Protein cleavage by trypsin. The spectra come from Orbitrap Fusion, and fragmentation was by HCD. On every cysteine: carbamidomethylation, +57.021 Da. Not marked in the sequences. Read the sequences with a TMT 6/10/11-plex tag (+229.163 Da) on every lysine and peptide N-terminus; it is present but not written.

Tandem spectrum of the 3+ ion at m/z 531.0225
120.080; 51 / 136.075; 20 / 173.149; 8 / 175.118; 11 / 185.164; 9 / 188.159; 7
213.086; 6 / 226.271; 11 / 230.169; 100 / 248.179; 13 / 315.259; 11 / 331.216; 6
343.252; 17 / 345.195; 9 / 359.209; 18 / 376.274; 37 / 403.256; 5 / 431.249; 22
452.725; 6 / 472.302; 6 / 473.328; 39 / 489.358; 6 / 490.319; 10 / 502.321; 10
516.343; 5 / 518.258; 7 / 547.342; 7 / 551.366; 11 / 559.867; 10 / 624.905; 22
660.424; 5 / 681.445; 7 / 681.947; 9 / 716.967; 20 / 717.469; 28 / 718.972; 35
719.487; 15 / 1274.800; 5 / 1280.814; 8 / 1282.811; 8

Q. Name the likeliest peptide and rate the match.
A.
- LFGLTKPK: 99%

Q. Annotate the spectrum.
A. 230.169 = intact tag, 120.080 = imm(F), 473.328 = y2, 376.274 = y1, 624.905 = y7^2, 343.252 = b1, 315.259 = a1, 551.366 = y6^2, 559.867 = b6^2, 490.319 = b2, 547.342 = b3, 660.424 = b4